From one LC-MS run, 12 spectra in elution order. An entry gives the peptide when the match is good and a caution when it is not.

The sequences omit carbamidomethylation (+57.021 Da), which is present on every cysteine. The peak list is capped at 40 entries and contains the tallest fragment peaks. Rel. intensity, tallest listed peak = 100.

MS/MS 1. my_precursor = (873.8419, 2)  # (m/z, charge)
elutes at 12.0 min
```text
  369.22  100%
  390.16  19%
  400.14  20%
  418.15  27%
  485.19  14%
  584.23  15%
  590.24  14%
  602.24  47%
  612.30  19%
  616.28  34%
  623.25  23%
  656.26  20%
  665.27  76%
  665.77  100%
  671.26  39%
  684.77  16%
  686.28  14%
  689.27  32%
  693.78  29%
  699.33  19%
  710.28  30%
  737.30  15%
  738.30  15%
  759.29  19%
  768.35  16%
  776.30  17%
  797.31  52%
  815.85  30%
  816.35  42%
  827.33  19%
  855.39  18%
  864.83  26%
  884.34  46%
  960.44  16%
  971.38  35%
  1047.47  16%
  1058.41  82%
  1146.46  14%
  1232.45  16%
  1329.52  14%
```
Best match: ASDSGPSSSSSSSSS[+79.9663]PPR
Confidence in the match: 85%
Other candidates: ASDSGPSSSSSSSS[+79.9663]SPPR, 10%
These differ only in where the modification sits.
Theoretical neutral mass: 1745.6741 Da
Intensity explained: 79%
Protein match: Isoform 3 of Drebrin (DBN1, Q16643-3)
Protein positions: 328-345
Peak annotations, assuming the first:
```text
  369.22  100% [y3]
  390.16  19% [?]
  400.14  20% [b5-H2O]
  418.15  27% [b5]
  485.19  14% [?]
  584.23  15% [b7-H2O]
  590.24  14% [?]
  602.24  47% [b7]
  612.30  19% [y6-H3PO4]
  616.28  34% [y13-H3PO4^2]
  623.25  23% [y5]
  656.26  20% [y13-H2O^2]
  665.27  76% [y13^2]
  665.77  100% [y13^2 iso1]
  671.26  39% [b8-H2O]
  684.77  16% [y14-H2O^2]
  686.28  14% [?]
  689.27  32% [b8]
  693.78  29% [y14^2]
  699.33  19% [y7-H3PO4]
  710.28  30% [y6]
  737.30  15% [y15^2]
  738.30  15% [?]
  759.29  19% [?]
  768.35  16% [?]
  776.30  17% [b9]
  797.31  52% [y7]
  815.85  30% [?]
  816.35  42% [?]
  827.33  19% [?]
  855.39  18% [?]
  864.83  26% [precursor-H2O^2]
  884.34  46% [y8]
  960.44  16% [y10-H3PO4]
  971.38  35% [y9]
  1047.47  16% [y11-H3PO4]
  1058.41  82% [y10]
  1146.46  14% [?]
  1232.45  16% [?]
  1329.52  14% [y13]
```

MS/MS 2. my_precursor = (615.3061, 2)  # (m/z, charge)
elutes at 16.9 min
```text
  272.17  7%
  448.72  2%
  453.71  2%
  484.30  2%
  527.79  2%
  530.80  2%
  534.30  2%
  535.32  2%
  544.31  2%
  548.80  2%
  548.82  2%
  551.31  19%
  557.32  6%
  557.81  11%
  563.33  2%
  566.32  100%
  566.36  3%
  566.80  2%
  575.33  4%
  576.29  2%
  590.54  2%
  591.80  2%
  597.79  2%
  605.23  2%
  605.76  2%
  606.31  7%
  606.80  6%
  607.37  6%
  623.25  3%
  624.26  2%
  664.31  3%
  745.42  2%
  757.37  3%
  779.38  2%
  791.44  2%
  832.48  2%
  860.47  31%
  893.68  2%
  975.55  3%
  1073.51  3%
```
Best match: RHVTLPSS[+79.9663]PR
Confidence in the match: 85%
Other candidates: none
Theoretical neutral mass: 1228.6078 Da
Intensity explained: 63%
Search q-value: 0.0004
Protein match: E3 ubiquitin-protein ligase UBR4 (UBR4, Q5T4S7)
Protein positions: 2712-2721
Peak annotations:
```text
  272.17  7% [y2]
  448.72  2% [?]
  453.71  2% [?]
  484.30  2% [?]
  527.79  2% [?]
  530.80  2% [?]
  534.30  2% [?]
  535.32  2% [?]
  544.31  2% [?]
  548.80  2% [?]
  548.82  2% [?]
  551.31  19% [?]
  557.32  6% [?]
  557.81  11% [?]
  563.33  2% [?]
  566.32  100% [precursor-H3PO4^2]
  566.36  3% [?]
  566.80  2% [?]
  575.33  4% [?]
  576.29  2% [?]
  590.54  2% [?]
  591.80  2% [?]
  597.79  2% [?]
  605.23  2% [?]
  605.76  2% [?]
  606.31  7% [precursor-H2O^2]
  606.80  6% [precursor-NH3^2]
  607.37  6% [b5]
  623.25  3% [y5]
  624.26  2% [?]
  664.31  3% [?]
  745.42  2% [?]
  757.37  3% [?]
  779.38  2% [?]
  791.44  2% [?]
  832.48  2% [?]
  860.47  31% [b8-H3PO4]
  893.68  2% [?]
  975.55  3% [?]
  1073.51  3% [y9]
```

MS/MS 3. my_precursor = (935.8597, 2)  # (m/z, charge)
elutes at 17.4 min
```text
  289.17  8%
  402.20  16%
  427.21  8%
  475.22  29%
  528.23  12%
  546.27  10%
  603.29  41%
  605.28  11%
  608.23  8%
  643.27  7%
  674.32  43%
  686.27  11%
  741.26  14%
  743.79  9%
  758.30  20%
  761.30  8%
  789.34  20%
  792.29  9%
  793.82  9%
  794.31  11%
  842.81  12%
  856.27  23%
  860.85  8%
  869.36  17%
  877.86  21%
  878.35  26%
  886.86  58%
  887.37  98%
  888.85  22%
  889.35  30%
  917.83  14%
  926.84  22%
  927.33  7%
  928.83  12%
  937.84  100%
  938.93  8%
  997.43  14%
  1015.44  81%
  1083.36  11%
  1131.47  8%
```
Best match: VSTNGS[+79.9663]DDPEDAGAGENR
Confidence in the match: 98%
Other candidates: none
Theoretical neutral mass: 1869.7014 Da
Intensity explained: 61%
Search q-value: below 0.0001
Protein match: E3 ubiquitin-protein ligase Itchy homolog (ITCH, Q96J02)
Protein positions: 216-233
Peak annotations:
```text
  289.17  8% [y2]
  402.20  16% [b4]
  427.21  8% [?]
  475.22  29% [y4]
  528.23  12% [b6-H3PO4]
  546.27  10% [y5]
  603.29  41% [y6]
  605.28  11% [?]
  608.23  8% [?]
  643.27  7% [b7-H3PO4]
  674.32  43% [y7]
  686.27  11% [y14-H3PO4^2]
  741.26  14% [?]
  743.79  9% [?]
  758.30  20% [b8-H3PO4]
  761.30  8% [?]
  789.34  20% [y8]
  792.29  9% [y15^2]
  793.82  9% [y16-H3PO4^2]
  794.31  11% [?]
  842.81  12% [y16^2]
  856.27  23% [b8]
  860.85  8% [?]
  869.36  17% [?]
  877.86  21% [?]
  878.35  26% [?]
  886.86  58% [precursor-H3PO4^2]
  887.37  98% [precursor-H3PO4^2 iso1]
  888.85  22% [?]
  889.35  30% [?]
  917.83  14% [?]
  926.84  22% [precursor-H2O^2]
  927.33  7% [precursor-NH3^2]
  928.83  12% [?]
  937.84  100% [?]
  938.93  8% [?]
  997.43  14% [y10-H2O]
  1015.44  81% [y10]
  1083.36  11% [?]
  1131.47  8% [?]
```

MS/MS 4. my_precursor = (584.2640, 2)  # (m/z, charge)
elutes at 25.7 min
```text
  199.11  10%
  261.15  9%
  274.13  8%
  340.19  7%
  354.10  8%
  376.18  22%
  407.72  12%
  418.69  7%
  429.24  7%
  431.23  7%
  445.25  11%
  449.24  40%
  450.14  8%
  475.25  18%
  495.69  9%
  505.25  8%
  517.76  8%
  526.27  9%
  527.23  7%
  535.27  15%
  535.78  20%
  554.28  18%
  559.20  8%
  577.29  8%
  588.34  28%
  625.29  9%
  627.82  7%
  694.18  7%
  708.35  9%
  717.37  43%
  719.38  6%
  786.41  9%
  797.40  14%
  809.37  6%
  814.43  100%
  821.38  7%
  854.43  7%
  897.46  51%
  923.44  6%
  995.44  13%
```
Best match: TAT[+79.9663]PEIVDNK
Confidence in the match: 99%
Other candidates: none
Theoretical neutral mass: 1166.5220 Da
Intensity explained: 69%
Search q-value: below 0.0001
Protein match: Filamin-B (FLNB, O75369)
Protein positions: 1771-1780
Peak annotations:
```text
  199.11  10% [?]
  261.15  9% [y2]
  274.13  8% [?]
  340.19  7% [?]
  354.10  8% [b3]
  376.18  22% [y3]
  407.72  12% [y7^2]
  418.69  7% [?]
  429.24  7% [?]
  431.23  7% [?]
  445.25  11% [?]
  449.24  40% [y8-H3PO4^2]
  450.14  8% [?]
  475.25  18% [y4]
  495.69  9% [?]
  505.25  8% [?]
  517.76  8% [?]
  526.27  9% [?]
  527.23  7% [?]
  535.27  15% [precursor-H3PO4^2]
  535.78  20% [precursor-H3PO4^2 iso1]
  554.28  18% [internal PEIVD]
  559.20  8% [?]
  577.29  8% [?]
  588.34  28% [y5]
  625.29  9% [?]
  627.82  7% [?]
  694.18  7% [?]
  708.35  9% [?]
  717.37  43% [y6]
  719.38  6% [?]
  786.41  9% [?]
  797.40  14% [y7-NH3]
  809.37  6% [?]
  814.43  100% [y7]
  821.38  7% [?]
  854.43  7% [?]
  897.46  51% [y8-H3PO4]
  923.44  6% [b9-H3PO4]
  995.44  13% [y8]
```

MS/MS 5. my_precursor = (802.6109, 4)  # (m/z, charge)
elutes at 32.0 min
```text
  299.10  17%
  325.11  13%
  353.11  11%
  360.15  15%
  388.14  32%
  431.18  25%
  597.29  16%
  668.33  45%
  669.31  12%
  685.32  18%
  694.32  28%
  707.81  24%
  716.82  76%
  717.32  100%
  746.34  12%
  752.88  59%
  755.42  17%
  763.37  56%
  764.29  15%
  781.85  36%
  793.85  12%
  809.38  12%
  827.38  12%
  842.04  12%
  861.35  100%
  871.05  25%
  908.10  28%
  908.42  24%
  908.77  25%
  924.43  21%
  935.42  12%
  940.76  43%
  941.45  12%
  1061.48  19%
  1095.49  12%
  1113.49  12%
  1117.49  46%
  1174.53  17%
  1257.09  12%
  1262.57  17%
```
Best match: GGDSAPLSPGDKEDASHQEALGNLPS[+79.9663]PSEHK
Confidence in the match: 85%
Other candidates: none
Theoretical neutral mass: 3206.4153 Da
Intensity explained: 41%
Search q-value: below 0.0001
Protein match: Rho guanine nucleotide exchange factor 40 (ARHGEF40, Q8TER5)
Protein positions: 394-424
Peak annotations:
```text
  299.10  17% [b4-H2O]
  325.11  13% [?]
  353.11  11% [?]
  360.15  15% [a5]
  388.14  32% [b5]
  431.18  25% [y7^2]
  597.29  16% [y5]
  668.33  45% [?]
  669.31  12% [?]
  685.32  18% [b8]
  694.32  28% [?]
  707.81  24% [?]
  716.82  76% [?]
  717.32  100% [?]
  746.34  12% [?]
  752.88  59% [?]
  755.42  17% [?]
  763.37  56% [y7-H3PO4]
  764.29  15% [y6]
  781.85  36% [?]
  793.85  12% [y14^2]
  809.38  12% [?]
  827.38  12% [?]
  842.04  12% [?]
  861.35  100% [y7]
  871.05  25% [b26^3]
  908.10  28% [?]
  908.42  24% [y25^3]
  908.77  25% [?]
  924.43  21% [?]
  935.42  12% [?]
  940.76  43% [y26^3]
  941.45  12% [?]
  1061.48  19% [?]
  1095.49  12% [?]
  1113.49  12% [?]
  1117.49  46% [b23^2]
  1174.53  17% [?]
  1257.09  12% [b26-H3PO4^2]
  1262.57  17% [?]
```

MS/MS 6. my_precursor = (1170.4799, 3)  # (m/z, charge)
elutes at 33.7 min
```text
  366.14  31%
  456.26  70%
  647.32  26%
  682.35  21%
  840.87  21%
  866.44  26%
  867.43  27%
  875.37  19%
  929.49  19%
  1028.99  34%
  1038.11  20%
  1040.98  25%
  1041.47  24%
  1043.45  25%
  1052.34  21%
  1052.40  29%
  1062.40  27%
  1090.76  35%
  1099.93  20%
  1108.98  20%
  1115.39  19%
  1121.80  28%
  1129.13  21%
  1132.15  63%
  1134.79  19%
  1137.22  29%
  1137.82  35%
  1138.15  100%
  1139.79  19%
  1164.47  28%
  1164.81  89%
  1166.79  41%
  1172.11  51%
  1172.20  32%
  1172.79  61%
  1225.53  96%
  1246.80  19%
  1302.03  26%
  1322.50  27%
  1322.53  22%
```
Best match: ELLQES[+79.9663]QEEEEEEEEEM[+15.9949]PSKDPSPEPPSR
Confidence in the match: 60%
Other candidates: none
Peak annotations:
```text
  366.14  31% [?]
  456.26  70% [y4]
  647.32  26% [y12^2]
  682.35  21% [y6]
  840.87  21% [?]
  866.44  26% [y8]
  867.43  27% [?]
  875.37  19% [?]
  929.49  19% [?]
  1028.99  34% [?]
  1038.11  20% [?]
  1040.98  25% [?]
  1041.47  24% [?]
  1043.45  25% [y18^2]
  1052.34  21% [?]
  1052.40  29% [?]
  1062.40  27% [?]
  1090.76  35% [?]
  1099.93  20% [?]
  1108.98  20% [?]
  1115.39  19% [?]
  1121.80  28% [?]
  1129.13  21% [?]
  1132.15  63% [?]
  1134.79  19% [?]
  1137.22  29% [?]
  1137.82  35% [precursor-H3PO4^3]
  1138.15  100% [precursor-H3PO4^3 iso1]
  1139.79  19% [?]
  1164.47  28% [precursor-H2O^3]
  1164.81  89% [precursor-NH3^3]
  1166.79  41% [?]
  1172.11  51% [?]
  1172.20  32% [?]
  1172.79  61% [?]
  1225.53  96% [?]
  1246.80  19% [?]
  1302.03  26% [?]
  1322.50  27% [b21^2]
  1322.53  22% [?]
```

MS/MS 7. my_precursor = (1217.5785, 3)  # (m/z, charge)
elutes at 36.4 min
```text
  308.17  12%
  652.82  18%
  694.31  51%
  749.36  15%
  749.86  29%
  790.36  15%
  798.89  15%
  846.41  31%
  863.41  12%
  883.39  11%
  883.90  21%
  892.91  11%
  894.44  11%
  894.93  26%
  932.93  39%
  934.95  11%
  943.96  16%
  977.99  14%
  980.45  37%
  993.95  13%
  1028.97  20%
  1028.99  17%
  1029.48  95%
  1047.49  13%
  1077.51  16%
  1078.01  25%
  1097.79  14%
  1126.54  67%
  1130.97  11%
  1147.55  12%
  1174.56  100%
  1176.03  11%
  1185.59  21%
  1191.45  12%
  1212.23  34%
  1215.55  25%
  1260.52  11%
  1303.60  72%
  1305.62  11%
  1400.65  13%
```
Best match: GIHEEQPQQQQPPPPPPPPQSPEEGTTY[+79.9663]IAPAK
Confidence in the match: 55%
Other candidates: GIHEEQPQQQQPPPPPPPPQSPEEGTT[+79.9663]YIAPAK, 15%; GIHEEQPQQQQPPPPPPPPQS[+79.9663]PEEGTTYIAPAK, 10%; GIHEEQPQQQQPPPPPPPPQSPEEGT[+79.9663]TYIAPAK, 10%
These differ only in where the modification sits.
Protein match: Mineralocorticoid receptor (NR3C2, P08235)
Protein positions: 683-715
Peak annotations, assuming the first:
```text
  308.17  12% [b3]
  652.82  18% [?]
  694.31  51% [b6]
  749.36  15% [b13^2]
  749.86  29% [?]
  790.36  15% [?]
  798.89  15% [?]
  846.41  31% [b15^2]
  863.41  12% [?]
  883.39  11% [y16^2]
  883.90  21% [?]
  892.91  11% [?]
  894.44  11% [?]
  894.93  26% [b16^2]
  932.93  39% [?]
  934.95  11% [b17-NH3^2]
  943.96  16% [?]
  977.99  14% [?]
  980.45  37% [y18^2]
  993.95  13% [?]
  1028.97  20% [?]
  1028.99  17% [y19^2]
  1029.48  95% [b9-H2O]
  1047.49  13% [b9]
  1077.51  16% [y20^2]
  1078.01  25% [y20^2 iso1]
  1097.79  14% [?]
  1126.54  67% [?]
  1130.97  11% [?]
  1147.55  12% [?]
  1174.56  100% [y22^2]
  1176.03  11% [?]
  1185.59  21% [?]
  1191.45  12% [?]
  1212.23  34% [?]
  1215.55  25% [?]
  1260.52  11% [?]
  1303.60  72% [b11]
  1305.62  11% [?]
  1400.65  13% [b12]
```

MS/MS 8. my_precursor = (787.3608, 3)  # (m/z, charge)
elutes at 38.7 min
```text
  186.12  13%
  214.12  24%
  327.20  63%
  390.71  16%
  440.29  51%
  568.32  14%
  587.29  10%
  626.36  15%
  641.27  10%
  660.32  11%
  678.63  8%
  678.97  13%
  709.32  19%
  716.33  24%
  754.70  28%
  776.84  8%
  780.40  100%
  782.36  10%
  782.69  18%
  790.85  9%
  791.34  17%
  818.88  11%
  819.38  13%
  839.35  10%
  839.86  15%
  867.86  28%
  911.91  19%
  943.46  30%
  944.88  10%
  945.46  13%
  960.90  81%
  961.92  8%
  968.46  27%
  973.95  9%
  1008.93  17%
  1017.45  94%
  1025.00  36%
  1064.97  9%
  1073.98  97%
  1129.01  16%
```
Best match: NVIIWGNHSS[+79.9663]TQYPDVNHAK
Confidence in the match: 40%
Other candidates: NVIIWGNHS[+79.9663]STQYPDVNHAK, 35%; NVIIWGNHSST[+79.9663]QYPDVNHAK, 15%
These differ only in where the modification sits.
Protein match: Malate dehydrogenase, cytoplasmic (MDH1, P40925)
Protein positions: 180-199
Peak annotations, assuming the first:
```text
  186.12  13% [a2]
  214.12  24% [b2]
  327.20  63% [b3]
  390.71  16% [?]
  440.29  51% [b4]
  568.32  14% [y5]
  587.29  10% [?]
  626.36  15% [b5]
  641.27  10% [?]
  660.32  11% [b12-H3PO4^2]
  678.63  8% [y17^3]
  678.97  13% [y17^3 iso1]
  709.32  19% [b12^2]
  716.33  24% [y18^3]
  754.70  28% [precursor-H3PO4^3]
  776.84  8% [?]
  780.40  100% [y7]
  782.36  10% [?]
  782.69  18% [?]
  790.85  9% [b13^2]
  791.34  17% [?]
  818.88  11% [y15-H3PO4^2]
  819.38  13% [y15-H3PO4^2 iso1]
  839.35  10% [y14^2]
  839.86  15% [y14^2 iso1]
  867.86  28% [y15^2]
  911.91  19% [y16-H3PO4^2]
  943.46  30% [y8]
  944.88  10% [?]
  945.46  13% [?]
  960.90  81% [y16^2]
  961.92  8% [?]
  968.46  27% [y17-H3PO4^2]
  973.95  9% [?]
  1008.93  17% [y17-NH3^2]
  1017.45  94% [y17^2]
  1025.00  36% [y18-H3PO4^2]
  1064.97  9% [y18-H2O^2]
  1073.98  97% [y18^2]
  1129.01  16% [?]
```

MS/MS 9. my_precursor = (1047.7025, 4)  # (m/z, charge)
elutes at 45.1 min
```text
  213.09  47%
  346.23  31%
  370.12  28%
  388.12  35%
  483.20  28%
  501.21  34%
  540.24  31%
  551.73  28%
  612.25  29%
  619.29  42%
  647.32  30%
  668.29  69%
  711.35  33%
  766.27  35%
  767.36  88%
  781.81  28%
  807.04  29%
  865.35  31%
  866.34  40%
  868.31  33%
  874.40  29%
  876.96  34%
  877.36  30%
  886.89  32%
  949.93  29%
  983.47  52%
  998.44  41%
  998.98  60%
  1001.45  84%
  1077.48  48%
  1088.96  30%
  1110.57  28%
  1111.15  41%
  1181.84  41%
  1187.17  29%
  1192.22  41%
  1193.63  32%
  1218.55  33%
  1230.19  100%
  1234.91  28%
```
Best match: EEELEETGNQHNDVEIEEAGEEEEKEIAIVHS[+79.9663]DAEK
Confidence in the match: 60%
Other candidates: none
Peak annotations:
```text
  213.09  47% [?]
  346.23  31% [?]
  370.12  28% [b3-H2O]
  388.12  35% [?]
  483.20  28% [b4-H2O]
  501.21  34% [b4]
  540.24  31% [?]
  551.73  28% [?]
  612.25  29% [b5-H2O]
  619.29  42% [?]
  647.32  30% [?]
  668.29  69% [y6-H3PO4]
  711.35  33% [?]
  766.27  35% [y6]
  767.36  88% [y7-H3PO4]
  781.81  28% [?]
  807.04  29% [?]
  865.35  31% [y7]
  866.34  40% [?]
  868.31  33% [?]
  874.40  29% [?]
  876.96  34% [?]
  877.36  30% [b15^2]
  886.89  32% [?]
  949.93  29% [?]
  983.47  52% [y18-H3PO4^2]
  998.44  41% [b17^2]
  998.98  60% [?]
  1001.45  84% [?]
  1077.48  48% [?]
  1088.96  30% [?]
  1110.57  28% [?]
  1111.15  41% [?]
  1181.84  41% [?]
  1187.17  29% [?]
  1192.22  41% [?]
  1193.63  32% [y11-H3PO4]
  1218.55  33% [?]
  1230.19  100% [?]
  1234.91  28% [?]
```

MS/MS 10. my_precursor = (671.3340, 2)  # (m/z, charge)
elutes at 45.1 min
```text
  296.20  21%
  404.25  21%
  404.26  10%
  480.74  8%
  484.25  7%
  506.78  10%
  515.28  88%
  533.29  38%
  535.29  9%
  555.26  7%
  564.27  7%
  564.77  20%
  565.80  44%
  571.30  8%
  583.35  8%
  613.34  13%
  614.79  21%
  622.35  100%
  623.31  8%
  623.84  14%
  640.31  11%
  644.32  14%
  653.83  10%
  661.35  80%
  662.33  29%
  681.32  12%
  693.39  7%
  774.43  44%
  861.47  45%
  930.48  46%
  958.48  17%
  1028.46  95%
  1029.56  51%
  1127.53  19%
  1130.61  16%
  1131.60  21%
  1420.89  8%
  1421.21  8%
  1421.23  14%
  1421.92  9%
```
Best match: LTVS[+79.9663]SLQESGLK
Confidence in the match: 98%
Other candidates: none
Theoretical neutral mass: 1340.6589 Da
Intensity explained: 81%
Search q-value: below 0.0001
Protein match: Filamin-A (FLNA, P21333)
Protein positions: 2335-2346
Peak annotations:
```text
  296.20  21% [b3-H2O]
  404.25  21% [y4]
  404.26  10% [?]
  480.74  8% [?]
  484.25  7% [?]
  506.78  10% [?]
  515.28  88% [y5-H2O]
  533.29  38% [y5]
  535.29  9% [?]
  555.26  7% [y10-H2O^2]
  564.27  7% [y10^2]
  564.77  20% [?]
  565.80  44% [y11-H3PO4^2]
  571.30  8% [?]
  583.35  8% [b6-H3PO4]
  613.34  13% [?]
  614.79  21% [y11^2]
  622.35  100% [precursor-H3PO4^2]
  623.31  8% [?]
  623.84  14% [?]
  640.31  11% [?]
  644.32  14% [y6-NH3]
  653.83  10% [?]
  661.35  80% [y6]
  662.33  29% [precursor-H2O^2]
  681.32  12% [b6]
  693.39  7% [?]
  774.43  44% [y7]
  861.47  45% [y8]
  930.48  46% [y9-H3PO4]
  958.48  17% [?]
  1028.46  95% [y9]
  1029.56  51% [y10-H3PO4]
  1127.53  19% [y10]
  1130.61  16% [y11-H3PO4]
  1131.60  21% [y11-H3PO4 iso1]
  1420.89  8% [?]
  1421.21  8% [?]
  1421.23  14% [?]
  1421.92  9% [?]
```

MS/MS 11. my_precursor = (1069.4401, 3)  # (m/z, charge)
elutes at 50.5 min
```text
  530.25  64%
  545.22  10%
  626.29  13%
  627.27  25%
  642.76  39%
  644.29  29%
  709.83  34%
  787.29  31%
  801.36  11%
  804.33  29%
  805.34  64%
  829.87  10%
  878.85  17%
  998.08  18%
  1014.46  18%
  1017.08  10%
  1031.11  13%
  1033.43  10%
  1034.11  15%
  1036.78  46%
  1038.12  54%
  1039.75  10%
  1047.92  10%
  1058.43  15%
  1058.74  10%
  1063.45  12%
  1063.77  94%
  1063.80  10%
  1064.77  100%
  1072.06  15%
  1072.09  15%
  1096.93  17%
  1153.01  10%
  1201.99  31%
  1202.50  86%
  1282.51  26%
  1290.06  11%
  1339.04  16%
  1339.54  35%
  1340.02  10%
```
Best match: TNTNVNCPIECFM[+15.9949]PLDVQADREDS[+79.9663]RE
Confidence in the match: 90%
Other candidates: none
Theoretical neutral mass: 3205.3152 Da
Intensity explained: 65%
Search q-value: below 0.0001
Protein match: Fibronectin (FN1, P02751)
Protein positions: 2452-2477
Peak annotations:
```text
  530.25  64% [b5]
  545.22  10% [?]
  626.29  13% [b6-H2O]
  627.27  25% [b6-NH3]
  642.76  39% [y10^2]
  644.29  29% [b6]
  709.83  34% [?]
  787.29  31% [b7-NH3]
  801.36  11% [?]
  804.33  29% [b7]
  805.34  64% [y13^2]
  829.87  10% [y14-H3PO4^2]
  878.85  17% [y14^2]
  998.08  18% [?]
  1014.46  18% [b9]
  1017.08  10% [?]
  1031.11  13% [?]
  1033.43  10% [?]
  1034.11  15% [?]
  1036.78  46% [precursor-H3PO4^3]
  1038.12  54% [?]
  1039.75  10% [?]
  1047.92  10% [y17-H3PO4^2]
  1058.43  15% [?]
  1058.74  10% [?]
  1063.45  12% [precursor-H2O^3]
  1063.77  94% [precursor-NH3^3]
  1063.80  10% [?]
  1064.77  100% [?]
  1072.06  15% [?]
  1072.09  15% [?]
  1096.93  17% [y17^2]
  1153.01  10% [y19-H3PO4^2]
  1201.99  31% [y19^2]
  1202.50  86% [y19^2 iso1]
  1282.51  26% [?]
  1290.06  11% [y21-H3PO4^2]
  1339.04  16% [y21^2]
  1339.54  35% [y21^2 iso1]
  1340.02  10% [?]
```

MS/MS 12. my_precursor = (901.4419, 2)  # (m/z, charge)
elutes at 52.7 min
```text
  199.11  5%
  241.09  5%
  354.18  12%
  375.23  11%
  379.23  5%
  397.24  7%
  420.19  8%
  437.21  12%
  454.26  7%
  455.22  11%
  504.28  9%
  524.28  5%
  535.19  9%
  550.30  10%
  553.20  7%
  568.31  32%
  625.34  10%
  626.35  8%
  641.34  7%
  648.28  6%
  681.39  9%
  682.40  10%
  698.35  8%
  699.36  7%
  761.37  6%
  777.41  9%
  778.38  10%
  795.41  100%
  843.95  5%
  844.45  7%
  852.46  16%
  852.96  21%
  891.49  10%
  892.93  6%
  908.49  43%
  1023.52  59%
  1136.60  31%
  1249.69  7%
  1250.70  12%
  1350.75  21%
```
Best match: GNS[+79.9663]LTLIDLPGHESLR
Confidence in the match: 98%
Other candidates: none
Theoretical neutral mass: 1800.8771 Da
Intensity explained: 80%
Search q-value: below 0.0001
Protein match: Signal recognition particle receptor subunit beta (SRPRB, Q9Y5M8)
Protein positions: 110-125
Peak annotations:
```text
  199.11  5% [?]
  241.09  5% [b3-H3PO4]
  354.18  12% [b4-H3PO4]
  375.23  11% [y3]
  379.23  5% [?]
  397.24  7% [?]
  420.19  8% [?]
  437.21  12% [?]
  454.26  7% [?]
  455.22  11% [b5-H3PO4]
  504.28  9% [y4]
  524.28  5% [?]
  535.19  9% [b5-H2O]
  550.30  10% [?]
  553.20  7% [b5]
  568.31  32% [b6-H3PO4]
  625.34  10% [y11^2]
  626.35  8% [?]
  641.34  7% [y5]
  648.28  6% [b6-H2O]
  681.39  9% [b7-H3PO4]
  682.40  10% [?]
  698.35  8% [y6]
  699.36  7% [?]
  761.37  6% [b7-H2O]
  777.41  9% [y7-H2O]
  778.38  10% [y7-NH3]
  795.41  100% [y7]
  843.95  5% [?]
  844.45  7% [?]
  852.46  16% [precursor-H3PO4^2]
  852.96  21% [precursor-H3PO4^2 iso1]
  891.49  10% [?]
  892.93  6% [precursor-NH3^2]
  908.49  43% [y8]
  1023.52  59% [y9]
  1136.60  31% [y10]
  1249.69  7% [y11]
  1250.70  12% [?]
  1350.75  21% [y12]
```

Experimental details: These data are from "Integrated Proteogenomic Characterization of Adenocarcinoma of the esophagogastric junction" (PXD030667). Origin (species): Homo sapiens. The proteins underwent trypsin digestion. Mass spectrometer used: autoflex.